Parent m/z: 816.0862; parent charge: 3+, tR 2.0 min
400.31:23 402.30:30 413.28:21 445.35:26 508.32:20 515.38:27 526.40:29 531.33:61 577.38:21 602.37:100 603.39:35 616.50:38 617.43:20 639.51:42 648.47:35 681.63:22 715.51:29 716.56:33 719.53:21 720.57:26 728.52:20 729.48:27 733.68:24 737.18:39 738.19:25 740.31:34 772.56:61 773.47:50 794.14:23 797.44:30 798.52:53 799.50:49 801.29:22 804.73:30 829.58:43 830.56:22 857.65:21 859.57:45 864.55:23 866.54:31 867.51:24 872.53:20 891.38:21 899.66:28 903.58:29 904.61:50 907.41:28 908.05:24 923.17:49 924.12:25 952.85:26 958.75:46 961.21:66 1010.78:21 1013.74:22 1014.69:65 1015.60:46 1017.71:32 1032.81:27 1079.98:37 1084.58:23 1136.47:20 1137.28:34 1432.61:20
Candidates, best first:
#1 ADILLLDNIDSFTWNLADQLR - 0.90
Modifications: none
Elemental formula: C110H172N28O35
Explained intensity: 40%
Neutral mass: 2445.237 Da
Order taken from the database: A1-L4, D7-I9, D10-T13, D18-Q19, L20-R21
Peak annotations: 413.28 is b4, 508.32 is b5-H2O or y8^2+, 526.40 is b5, 531.33 is y4, 602.37 is y5, 603.39 is y5 isotope, 639.51 is b6, 715.51 is y6, 716.56 is b13^2+, 733.68 is y12^2+, 829.58 is y7, 830.56 is y7 isotope, 857.65 is b15-H2O^2+, 866.54 is b15^2+, 904.61 is y15^2+, 923.17 is b16^2+, 958.75 is b17^2+, 961.21 is y16^2+, 1015.60 is y8, 1017.71 is y17^2+, 1079.98 is b19^2+

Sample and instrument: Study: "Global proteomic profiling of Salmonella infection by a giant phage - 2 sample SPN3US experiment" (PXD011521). enzyme=trypsin. The peptides were measured on LTQ Orbitrap Velos. Expect fragment mass errors of up to 0.5 m/z.